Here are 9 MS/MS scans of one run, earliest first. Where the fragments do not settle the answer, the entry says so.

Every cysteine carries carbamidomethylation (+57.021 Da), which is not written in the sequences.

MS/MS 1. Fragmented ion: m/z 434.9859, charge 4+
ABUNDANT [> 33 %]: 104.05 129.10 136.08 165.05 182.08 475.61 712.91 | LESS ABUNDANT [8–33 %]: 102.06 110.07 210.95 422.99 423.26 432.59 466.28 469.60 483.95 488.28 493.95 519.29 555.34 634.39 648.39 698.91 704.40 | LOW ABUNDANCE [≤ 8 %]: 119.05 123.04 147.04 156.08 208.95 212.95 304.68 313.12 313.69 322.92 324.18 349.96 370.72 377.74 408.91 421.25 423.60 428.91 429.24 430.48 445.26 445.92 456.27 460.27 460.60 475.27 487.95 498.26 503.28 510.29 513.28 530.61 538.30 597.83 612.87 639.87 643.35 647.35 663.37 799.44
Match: VNRGKAGVKRSAAEMY - fairly confident, 90%
Species: Homo sapiens
Fragment assignments:
102.06: immonium E
104.05: immonium M
136.08: immonium Y
182.08: y1
304.68: b6-H2O++
313.12: y2
313.69: b6++
408.91: b12+++
430.48: precursor-H2O++++
432.59: b13+++
456.27: internal-NRGK
475.61: b14+++
519.29: b15+++
555.34: b5
612.87: b12++
639.87: b13-NH3++
648.39: b13++
704.40: b14-NH3++
712.91: b14++

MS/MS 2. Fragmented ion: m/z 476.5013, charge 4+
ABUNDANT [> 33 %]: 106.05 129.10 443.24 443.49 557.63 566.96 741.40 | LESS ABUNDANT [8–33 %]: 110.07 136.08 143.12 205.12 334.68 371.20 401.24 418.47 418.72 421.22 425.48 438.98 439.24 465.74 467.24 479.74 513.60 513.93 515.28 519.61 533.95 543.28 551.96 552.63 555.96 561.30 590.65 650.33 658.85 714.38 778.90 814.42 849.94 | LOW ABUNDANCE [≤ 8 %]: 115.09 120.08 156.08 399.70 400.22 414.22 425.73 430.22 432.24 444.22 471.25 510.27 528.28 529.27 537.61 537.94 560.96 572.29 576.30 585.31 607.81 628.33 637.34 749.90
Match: NKRINDIRECKEAAVS - fairly confident, 90%
Species: Homo sapiens
Fragment assignments:
106.05: y1
205.12: y2
371.20: b6++
400.22: internal-KEAA
519.61: b12+++
543.28: b13+++
566.96: b14+++
650.33: b10++
714.38: b11++
741.40: b6
778.90: b12++
814.42: b13++
849.94: b14++

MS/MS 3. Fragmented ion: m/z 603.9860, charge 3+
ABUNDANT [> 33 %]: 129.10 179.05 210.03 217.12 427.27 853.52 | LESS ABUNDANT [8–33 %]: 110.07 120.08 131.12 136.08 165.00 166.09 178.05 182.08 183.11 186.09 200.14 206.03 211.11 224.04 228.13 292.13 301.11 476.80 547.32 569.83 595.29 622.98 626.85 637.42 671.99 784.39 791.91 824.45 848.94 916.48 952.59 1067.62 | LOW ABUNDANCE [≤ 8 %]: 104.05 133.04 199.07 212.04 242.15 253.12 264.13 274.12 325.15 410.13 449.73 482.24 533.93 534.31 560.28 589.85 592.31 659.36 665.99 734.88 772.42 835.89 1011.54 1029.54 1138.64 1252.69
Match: LNGGSENADVPVVRGKPT - confident, 99%
Species: Homo sapiens
Fragment assignments:
200.14: a2
211.11: b2-NH3
217.12: y2
228.13: b2
301.11: internal-NAD
325.15: b4-NH3
427.27: y8++
476.80: y9++
534.31: y10++
569.83: y11++
626.85: y12++
637.42: internal-PVVRGK
791.91: y16++
848.94: y17++
853.52: y8
952.59: y9
1067.62: y10

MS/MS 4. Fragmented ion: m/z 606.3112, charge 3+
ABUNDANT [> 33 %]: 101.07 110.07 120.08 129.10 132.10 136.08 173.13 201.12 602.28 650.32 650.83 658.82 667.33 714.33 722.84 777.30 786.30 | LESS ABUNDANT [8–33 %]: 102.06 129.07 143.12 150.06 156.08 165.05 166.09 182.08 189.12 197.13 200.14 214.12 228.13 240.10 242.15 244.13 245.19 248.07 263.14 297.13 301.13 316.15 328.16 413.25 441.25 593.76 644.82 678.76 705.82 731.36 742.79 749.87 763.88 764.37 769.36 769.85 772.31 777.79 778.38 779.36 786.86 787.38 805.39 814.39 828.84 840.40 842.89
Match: SLDKCKNNENLQQIL - confident, 99%
Species: Homo sapiens
Fragment assignments:
101.07: immonium Q
102.06: immonium E
132.10: y1
173.13: a2
201.12: b2
245.19: y2
316.15: b3
593.76: b10-NH3++
602.28: b10++
658.82: b11++
714.33: b12-NH3++
722.84: b12++

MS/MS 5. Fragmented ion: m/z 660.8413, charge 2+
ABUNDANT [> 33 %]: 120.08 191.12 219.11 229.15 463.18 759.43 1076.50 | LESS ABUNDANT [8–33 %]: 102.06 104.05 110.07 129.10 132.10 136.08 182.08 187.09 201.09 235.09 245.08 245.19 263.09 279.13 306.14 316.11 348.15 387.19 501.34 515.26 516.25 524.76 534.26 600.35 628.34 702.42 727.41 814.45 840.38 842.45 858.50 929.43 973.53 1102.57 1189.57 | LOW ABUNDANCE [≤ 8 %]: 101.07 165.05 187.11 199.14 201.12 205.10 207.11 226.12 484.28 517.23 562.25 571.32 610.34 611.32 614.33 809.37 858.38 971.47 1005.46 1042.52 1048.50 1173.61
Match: FAEDVGSNKGAII - confident, 99%
Species: Homo sapiens
Fragment assignments:
102.06: immonium E
120.08: immonium F
132.10: y1
191.12: a2
201.09: internal-AE
219.11: b2
245.08: internal-ED
245.19: y2
316.11: internal-AED
348.15: b3
387.19: internal-GSNK
463.18: b4
501.34: y5
534.26: a5
562.25: b5
702.42: y7
759.43: y8
858.50: y9
973.53: y10
1005.46: b10
1048.50: a11
1076.50: b11
1102.57: y11
1173.61: y12
1189.57: b12

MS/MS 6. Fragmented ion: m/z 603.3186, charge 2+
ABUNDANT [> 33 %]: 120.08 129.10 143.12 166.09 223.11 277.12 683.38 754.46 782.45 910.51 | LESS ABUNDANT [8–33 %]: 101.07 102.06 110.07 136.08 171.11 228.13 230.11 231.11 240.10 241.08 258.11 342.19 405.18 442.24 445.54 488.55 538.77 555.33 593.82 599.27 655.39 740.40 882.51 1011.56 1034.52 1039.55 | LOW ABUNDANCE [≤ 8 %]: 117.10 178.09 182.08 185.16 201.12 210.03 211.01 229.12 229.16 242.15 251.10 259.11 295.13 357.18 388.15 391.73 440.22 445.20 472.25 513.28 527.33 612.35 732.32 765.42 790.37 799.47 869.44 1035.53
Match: AVDRLQVQEF with an M+1 precursor - confident, 99%
Species: Homo sapiens
Fragment assignments:
101.07: immonium Q
102.06: immonium E
120.08: immonium F
143.12: a2
166.09: y1
171.11: b2
228.13: internal-QV
230.11: internal-QE-CO
240.10: internal-QE-H2O
242.15: internal-LQ
258.11: internal-QE
277.12: y2-H2O
295.13: y2
342.19: b6++
357.18: internal-VQE
391.73: b7++
405.18: y3-H2O
442.24: b4
513.28: internal-DRLQ
527.33: a5
555.33: b5
593.82: precursor-H2O++
655.39: a6
683.38: b6
754.46: a7
765.42: b7-NH3
782.45: b7
882.51: a8
910.51: b8
1011.56: a9
1034.52: y8
1039.55: b9

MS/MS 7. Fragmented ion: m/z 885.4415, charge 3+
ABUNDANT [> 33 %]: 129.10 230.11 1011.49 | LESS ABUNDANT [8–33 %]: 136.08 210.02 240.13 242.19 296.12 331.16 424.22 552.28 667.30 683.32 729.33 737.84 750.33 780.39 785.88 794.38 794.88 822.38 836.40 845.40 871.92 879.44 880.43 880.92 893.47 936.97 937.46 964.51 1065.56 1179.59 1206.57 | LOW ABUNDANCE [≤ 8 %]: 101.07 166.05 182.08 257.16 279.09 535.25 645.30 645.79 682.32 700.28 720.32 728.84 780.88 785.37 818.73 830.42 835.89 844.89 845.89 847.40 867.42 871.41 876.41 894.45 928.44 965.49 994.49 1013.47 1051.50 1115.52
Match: LKDGNSSKGTEGDGQITAILDQKNY with an M+2 precursor - fairly confident, 95%
Species: Homo sapiens
Fragment assignments:
101.07: immonium Q
136.08: immonium Y
182.08: y1
242.19: b2
257.16: internal-QK
279.09: y2-NH3
296.12: y2
424.22: y3
535.25: y4-NH3
552.28: y4
645.30: b13++
667.30: y5
728.84: b15-H2O++
729.33: b15-NH3++
737.84: b15++
780.39: y6
785.37: b16-H2O++
785.88: b16-NH3++
794.38: b16++
794.88: b16++ isotope
830.42: b8
835.89: b17-H2O++
836.40: b17-NH3++
871.41: b18-H2O++
871.92: b18-NH3++
880.43: b18++
880.92: b18++ isotope
893.47: y7
928.44: b19-NH3++
936.97: b19++
937.46: b19++ isotope
964.51: y8
1065.56: y9

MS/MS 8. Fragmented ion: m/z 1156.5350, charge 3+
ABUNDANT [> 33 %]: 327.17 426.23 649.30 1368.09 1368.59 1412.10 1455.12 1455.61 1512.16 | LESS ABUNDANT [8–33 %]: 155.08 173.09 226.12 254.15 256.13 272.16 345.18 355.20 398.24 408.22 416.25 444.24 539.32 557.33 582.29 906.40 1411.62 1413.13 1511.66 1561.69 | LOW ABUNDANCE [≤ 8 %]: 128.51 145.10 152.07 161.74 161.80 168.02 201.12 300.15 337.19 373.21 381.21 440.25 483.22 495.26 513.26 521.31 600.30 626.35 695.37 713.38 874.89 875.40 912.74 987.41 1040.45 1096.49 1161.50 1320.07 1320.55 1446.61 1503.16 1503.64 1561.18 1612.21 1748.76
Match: ATATVISSPSTEELSQ[+0.9840]DQGDRASLDAADSGRGSW with an M+1 precursor - leaning, 75% / ATATVISSPSTEELSQDQ[+0.9840]GDRASLDAADSGRGSW with an M+1 precursor - doubtful, 15%
Species: Homo sapiens
Fragment assignments (first sequence):
145.10: a2
155.08: b2-H2O
173.09: b2
201.12: internal-TV
226.12: b3-H2O
254.15: internal-ATV-H2O
272.16: internal-ATV
300.15: internal-LDA
327.17: b4-H2O
345.18: b4
373.21: internal-TATV
416.25: a5
426.23: b5-H2O
444.24: b5
539.32: b6-H2O
557.33: b6
626.35: b7-H2O
649.30: y6
713.38: b8-H2O
874.89: y17++
875.40: y17++ isotope
906.40: y9
1040.45: y20++
1161.50: y22++
1320.07: y25++
1368.59: y26++
1412.10: y27++
1446.61: y28-H2O++
1455.61: y28++
1503.16: y29-H2O++
1503.64: y29-NH3++
1512.16: y29++
1561.69: y30++
1612.21: y31++
1748.76: y17

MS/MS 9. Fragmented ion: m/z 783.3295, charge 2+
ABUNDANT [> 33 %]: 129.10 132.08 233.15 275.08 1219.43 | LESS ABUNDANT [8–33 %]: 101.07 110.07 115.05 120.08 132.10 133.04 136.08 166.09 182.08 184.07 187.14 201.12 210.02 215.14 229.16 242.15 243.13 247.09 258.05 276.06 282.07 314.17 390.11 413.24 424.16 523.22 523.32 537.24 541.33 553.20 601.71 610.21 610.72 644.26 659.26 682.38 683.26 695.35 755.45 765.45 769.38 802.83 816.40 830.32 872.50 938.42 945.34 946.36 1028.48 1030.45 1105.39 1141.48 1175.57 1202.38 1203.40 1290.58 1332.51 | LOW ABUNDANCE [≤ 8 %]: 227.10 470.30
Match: NCDFCVHGNDITL with an M+1 precursor - confident, 99%
Species: Homo sapiens
Fragment assignments:
110.07: immonium H
120.08: immonium F
132.10: y1
133.04: immonium C(cam)
215.14: y2-H2O
233.15: y2
247.09: a2
258.05: b2-NH3
275.08: b2
276.06: internal-CD
390.11: b3
424.16: internal-HGND
610.21: b10++
610.72: b10++ isotope
769.38: y7
1028.48: y9
1219.43: b10
1290.58: y11
1332.51: b11

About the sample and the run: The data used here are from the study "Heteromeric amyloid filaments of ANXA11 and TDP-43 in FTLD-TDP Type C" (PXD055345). The biological material was derived from Homo sapiens. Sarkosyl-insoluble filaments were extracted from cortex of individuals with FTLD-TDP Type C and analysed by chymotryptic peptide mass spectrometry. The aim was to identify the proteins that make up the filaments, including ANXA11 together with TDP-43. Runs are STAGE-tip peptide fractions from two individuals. Recorded for this sample: material: prefrontal cortex, sarkosyl-insoluble filament extract; clinical group: FTLD-TDP type C; extract: sarkosyl-insoluble, chymotrypsin digest; fraction: 2. Digestion of the proteins employed chymotrypsin. Mass spectrometer: Q Exactive Plus. Fragmentation method: HCD.